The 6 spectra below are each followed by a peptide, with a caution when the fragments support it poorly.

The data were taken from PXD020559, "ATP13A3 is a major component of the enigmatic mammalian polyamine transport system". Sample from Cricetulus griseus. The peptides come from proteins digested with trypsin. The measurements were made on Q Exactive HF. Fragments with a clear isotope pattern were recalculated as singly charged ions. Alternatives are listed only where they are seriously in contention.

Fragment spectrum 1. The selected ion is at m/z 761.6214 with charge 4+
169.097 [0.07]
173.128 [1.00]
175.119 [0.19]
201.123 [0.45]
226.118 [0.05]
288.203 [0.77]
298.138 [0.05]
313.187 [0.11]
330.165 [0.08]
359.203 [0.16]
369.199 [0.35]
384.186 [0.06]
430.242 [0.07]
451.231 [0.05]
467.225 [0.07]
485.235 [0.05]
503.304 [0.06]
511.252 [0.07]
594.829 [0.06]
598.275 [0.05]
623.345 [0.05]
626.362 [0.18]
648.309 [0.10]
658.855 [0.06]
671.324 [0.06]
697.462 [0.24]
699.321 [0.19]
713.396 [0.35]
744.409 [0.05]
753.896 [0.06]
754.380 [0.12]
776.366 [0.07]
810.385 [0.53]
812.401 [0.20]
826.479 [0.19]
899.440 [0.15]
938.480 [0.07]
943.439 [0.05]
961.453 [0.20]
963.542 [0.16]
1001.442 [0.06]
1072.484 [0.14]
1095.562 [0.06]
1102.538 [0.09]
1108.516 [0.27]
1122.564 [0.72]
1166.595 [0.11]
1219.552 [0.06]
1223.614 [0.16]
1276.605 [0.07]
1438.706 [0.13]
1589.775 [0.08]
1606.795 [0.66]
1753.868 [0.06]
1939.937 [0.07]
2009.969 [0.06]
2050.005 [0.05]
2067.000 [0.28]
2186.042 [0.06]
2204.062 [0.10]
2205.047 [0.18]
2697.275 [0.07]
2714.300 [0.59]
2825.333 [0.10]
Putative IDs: {"SLEPAENVHGAGGAFPASQTPSKPASADGHR": "very strong"}
Modifications: none
Peak assignments:
169.097 → PA internal
173.128 → a2
175.119 → y1
201.123 → b2
298.138 → EPA internal
313.187 → PSK internal
330.165 → b3
369.199 → y3
384.186 → PASQ internal
451.231 → y13+++
485.235 → PASQT internal
511.252 → PAENV internal
648.309 → PAENVH internal
810.385 → y8
938.480 → y9
961.453 → b20++
1102.538 → y23++
1122.564 → y11
1223.614 → y12
1438.706 → y14
1589.775 → y16-NH3
1606.795 → y16
1753.868 → y17
2009.969 → y21
2067.000 → y22
2186.042 → y23-H2O
2204.062 → y23
2697.275 → y28-NH3
2714.300 → y28
2825.333 → y29-H2O

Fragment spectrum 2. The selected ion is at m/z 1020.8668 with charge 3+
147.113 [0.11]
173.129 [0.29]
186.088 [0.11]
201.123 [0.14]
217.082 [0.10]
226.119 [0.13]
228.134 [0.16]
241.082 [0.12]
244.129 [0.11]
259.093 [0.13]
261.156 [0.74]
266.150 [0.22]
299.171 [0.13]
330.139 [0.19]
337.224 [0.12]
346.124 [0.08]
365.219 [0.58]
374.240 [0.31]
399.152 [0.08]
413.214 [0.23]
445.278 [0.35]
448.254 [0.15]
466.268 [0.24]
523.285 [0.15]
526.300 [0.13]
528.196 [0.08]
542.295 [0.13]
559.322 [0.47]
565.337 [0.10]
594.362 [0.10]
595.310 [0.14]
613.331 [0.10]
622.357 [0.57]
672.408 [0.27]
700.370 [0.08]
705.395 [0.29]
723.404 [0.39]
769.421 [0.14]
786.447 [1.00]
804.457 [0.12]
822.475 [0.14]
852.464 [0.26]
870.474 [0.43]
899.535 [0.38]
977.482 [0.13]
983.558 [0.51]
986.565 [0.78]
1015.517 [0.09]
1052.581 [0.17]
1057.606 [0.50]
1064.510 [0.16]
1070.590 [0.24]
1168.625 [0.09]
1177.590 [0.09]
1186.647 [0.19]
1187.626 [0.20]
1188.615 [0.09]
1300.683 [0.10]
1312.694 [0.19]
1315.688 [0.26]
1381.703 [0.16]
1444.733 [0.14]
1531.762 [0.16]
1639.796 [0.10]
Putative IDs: {"LNANILYLC(cam)SSQHVNLDQLQPLHTLR": "weak", "HIKSFSLANVGADESVAFALANMLRENR": "very weak"}
More than one peptide fits the precursor and some of the fragments.
Peak assignments (best match):
228.134 → b2
299.171 → b3
413.214 → b4
526.300 → b5
622.357 → b6-NH3
1315.688 → y22-H2O++
1381.703 → y23++

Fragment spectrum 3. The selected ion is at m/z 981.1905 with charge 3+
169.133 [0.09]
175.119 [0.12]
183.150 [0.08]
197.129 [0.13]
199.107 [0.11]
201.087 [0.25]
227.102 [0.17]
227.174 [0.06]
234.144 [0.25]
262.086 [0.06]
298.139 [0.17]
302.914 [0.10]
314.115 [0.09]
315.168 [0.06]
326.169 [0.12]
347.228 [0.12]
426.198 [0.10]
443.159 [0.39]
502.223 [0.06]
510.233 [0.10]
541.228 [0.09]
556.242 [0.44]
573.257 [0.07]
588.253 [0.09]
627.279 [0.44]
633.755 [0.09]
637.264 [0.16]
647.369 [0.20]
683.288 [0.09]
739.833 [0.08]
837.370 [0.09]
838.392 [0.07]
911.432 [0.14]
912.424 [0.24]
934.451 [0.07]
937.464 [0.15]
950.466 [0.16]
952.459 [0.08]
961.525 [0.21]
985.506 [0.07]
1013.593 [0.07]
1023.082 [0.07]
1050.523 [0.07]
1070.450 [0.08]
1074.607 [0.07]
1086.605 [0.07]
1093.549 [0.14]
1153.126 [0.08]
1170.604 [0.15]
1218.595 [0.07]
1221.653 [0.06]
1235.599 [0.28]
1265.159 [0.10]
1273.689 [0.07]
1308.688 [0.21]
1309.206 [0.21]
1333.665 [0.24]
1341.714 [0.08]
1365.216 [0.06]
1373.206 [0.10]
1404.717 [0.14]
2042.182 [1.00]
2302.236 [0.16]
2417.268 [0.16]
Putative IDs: {"VPEAQDMEPPRPIFLFLSNLGGSVISK": "strong"}
Modifications: none
Peak assignments:
169.133 → a2
197.129 → b2
234.144 → y2
298.139 → PEA internal
326.169 → b3
347.228 → y3
426.198 → PEAQ internal
647.369 → y7
961.525 → y10
1074.607 → y11
1308.688 → y24++
1373.206 → y25++
2042.182 → y19
2302.236 → y21
2417.268 → y22

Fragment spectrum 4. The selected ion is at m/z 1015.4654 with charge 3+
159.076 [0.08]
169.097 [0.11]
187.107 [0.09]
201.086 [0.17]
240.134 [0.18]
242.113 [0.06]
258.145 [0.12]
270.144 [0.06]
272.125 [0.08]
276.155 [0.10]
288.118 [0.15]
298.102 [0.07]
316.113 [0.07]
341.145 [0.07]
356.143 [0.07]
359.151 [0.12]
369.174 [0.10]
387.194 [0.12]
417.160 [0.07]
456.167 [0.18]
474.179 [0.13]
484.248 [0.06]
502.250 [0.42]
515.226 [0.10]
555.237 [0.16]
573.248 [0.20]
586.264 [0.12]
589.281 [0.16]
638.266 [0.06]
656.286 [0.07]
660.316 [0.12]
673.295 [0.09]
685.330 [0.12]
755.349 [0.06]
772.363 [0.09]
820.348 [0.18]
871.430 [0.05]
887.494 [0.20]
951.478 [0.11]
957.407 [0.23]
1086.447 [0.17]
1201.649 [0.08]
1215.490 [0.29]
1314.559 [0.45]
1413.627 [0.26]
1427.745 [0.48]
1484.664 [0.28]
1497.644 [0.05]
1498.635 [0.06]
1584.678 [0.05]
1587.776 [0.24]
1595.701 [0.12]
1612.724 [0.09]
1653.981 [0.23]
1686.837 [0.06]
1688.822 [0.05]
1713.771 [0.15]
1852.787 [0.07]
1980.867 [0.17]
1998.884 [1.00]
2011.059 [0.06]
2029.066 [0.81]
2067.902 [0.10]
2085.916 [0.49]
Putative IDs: {"VSAEADVTSVSPGMTQAVVEEHC(cam)ASPEEK": "very strong"}
Modifications: carbamidomethylation on C23
Peak assignments:
159.076 → SA internal
169.097 → b2-H2O
187.107 → b2
201.086 → AE internal
240.134 → b3-H2O
242.113 → SPG internal
258.145 → b3
272.125 → AEA internal
276.155 → y2
288.118 → SAE internal
298.102 → EAD-H2O internal
316.113 → EAD internal
356.143 → PEE internal
369.174 → b4-H2O
456.167 → HC(cam)AS internal
502.250 → y4
515.226 → PGMTQ internal
555.237 → b6-H2O
573.248 → b6
586.264 → PGMTQA internal
589.281 → y5
660.316 → y6
755.349 → b8-H2O
820.348 → y7
957.407 → y8
1086.447 → y9
1215.490 → y10
1314.559 → y11
1413.627 → y12
1484.664 → y13
1595.701 → y14-NH3
1612.724 → y14
1713.771 → y15
1980.867 → y18-H2O
1998.884 → y18
2067.902 → y19-H2O
2085.916 → y19

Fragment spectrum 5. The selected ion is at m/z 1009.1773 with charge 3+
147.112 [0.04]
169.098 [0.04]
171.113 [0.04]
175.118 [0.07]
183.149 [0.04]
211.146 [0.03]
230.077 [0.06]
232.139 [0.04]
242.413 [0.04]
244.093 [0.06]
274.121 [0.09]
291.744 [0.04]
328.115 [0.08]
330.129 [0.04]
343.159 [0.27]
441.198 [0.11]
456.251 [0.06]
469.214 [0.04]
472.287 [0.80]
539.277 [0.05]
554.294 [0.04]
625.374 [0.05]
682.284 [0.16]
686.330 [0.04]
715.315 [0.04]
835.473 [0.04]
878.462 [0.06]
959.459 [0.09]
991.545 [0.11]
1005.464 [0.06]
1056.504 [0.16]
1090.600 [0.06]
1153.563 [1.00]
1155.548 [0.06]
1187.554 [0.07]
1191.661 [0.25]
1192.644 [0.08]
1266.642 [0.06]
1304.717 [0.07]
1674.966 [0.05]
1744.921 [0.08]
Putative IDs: {"NDLLSGIDEFLDQVTVLPPGEWDPSIR": "strong"}
Modifications: none
Peak assignments:
171.113 → GI internal
175.118 → y1
230.077 → b2
244.093 → DQ internal
343.159 → b3
456.251 → b4
472.287 → y4
682.284 → PPGEWD internal
959.459 → y8
1056.504 → y9
1153.563 → y10
1266.642 → y11

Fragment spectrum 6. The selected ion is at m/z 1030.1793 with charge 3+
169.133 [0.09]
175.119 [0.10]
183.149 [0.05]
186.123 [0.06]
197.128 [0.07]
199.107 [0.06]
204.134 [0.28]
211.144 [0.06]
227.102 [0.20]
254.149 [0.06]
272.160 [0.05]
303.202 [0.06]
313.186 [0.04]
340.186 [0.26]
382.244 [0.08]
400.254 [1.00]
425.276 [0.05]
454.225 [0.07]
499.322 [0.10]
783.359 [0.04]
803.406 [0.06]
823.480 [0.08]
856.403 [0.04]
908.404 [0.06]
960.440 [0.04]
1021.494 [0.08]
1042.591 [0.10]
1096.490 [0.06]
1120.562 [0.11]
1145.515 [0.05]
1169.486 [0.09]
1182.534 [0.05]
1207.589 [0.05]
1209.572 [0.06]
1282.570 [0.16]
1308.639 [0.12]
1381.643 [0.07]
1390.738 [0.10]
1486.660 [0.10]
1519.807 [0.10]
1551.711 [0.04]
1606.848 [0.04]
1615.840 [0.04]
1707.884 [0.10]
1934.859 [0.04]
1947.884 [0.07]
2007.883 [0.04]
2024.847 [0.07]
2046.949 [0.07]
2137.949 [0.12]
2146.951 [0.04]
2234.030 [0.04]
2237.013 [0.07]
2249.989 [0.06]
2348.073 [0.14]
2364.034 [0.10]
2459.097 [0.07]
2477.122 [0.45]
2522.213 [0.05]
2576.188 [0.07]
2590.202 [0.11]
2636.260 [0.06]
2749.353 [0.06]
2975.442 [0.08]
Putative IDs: {"IPEINSSDMSAHVTSPSGHVTEAEIVPVGK": "very strong"}
Modifications: none
Peak assignments:
169.133 → VP-CO internal
183.149 → a2
186.123 → y2-H2O
197.128 → VP internal
199.107 → PE-CO internal
204.134 → y2
211.144 → b2
227.102 → PE internal
254.149 → PVG internal
303.202 → y3
340.186 → b3
382.244 → y4-H2O
400.254 → y4
454.225 → PEIN internal
499.322 → y5
856.403 → b8
1145.515 → b11
1209.572 → y24-NH3++
1282.570 → b12
1381.643 → b13
1519.807 → y15
1551.711 → b15-H2O
1606.848 → y16
1707.884 → y17
1947.884 → b19
2046.949 → b20
2348.073 → b23
2459.097 → b24-H2O
2477.122 → b24
2522.213 → y25
2590.202 → b25
2636.260 → y26
2749.353 → y27
2975.442 → y29